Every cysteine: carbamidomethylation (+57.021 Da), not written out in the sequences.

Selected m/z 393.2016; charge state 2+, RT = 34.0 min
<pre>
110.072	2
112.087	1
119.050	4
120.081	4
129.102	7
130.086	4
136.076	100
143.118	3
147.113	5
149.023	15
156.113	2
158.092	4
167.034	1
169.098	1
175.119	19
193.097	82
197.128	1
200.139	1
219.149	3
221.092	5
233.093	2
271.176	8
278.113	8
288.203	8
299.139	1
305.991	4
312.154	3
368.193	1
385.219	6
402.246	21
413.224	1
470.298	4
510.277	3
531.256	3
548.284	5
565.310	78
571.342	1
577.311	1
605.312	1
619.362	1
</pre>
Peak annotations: Imm-R-NH3 = 112.087; Imm-Y = 136.076; y1-NH3 = 158.092; y1 = 175.119; a2 = 193.097; b2 = 221.092; y2-NH3 = 271.176; internal YN = 278.113; y2 = 288.203; y3-NH3 = 385.219; y3 = 402.246; y4-NH3 = 548.284; y4 = 565.310
Best match: GYYNLR [very likely]
Molecular formula: C36H52N10O10
Matched intensity: 82%
Source protein: Diacylglycerol kinase epsilon (DGKE, P52429)

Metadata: Organism of origin: Homo sapiens. The proteins were cleaved with trypsin. Note that fragmentation was by HCD.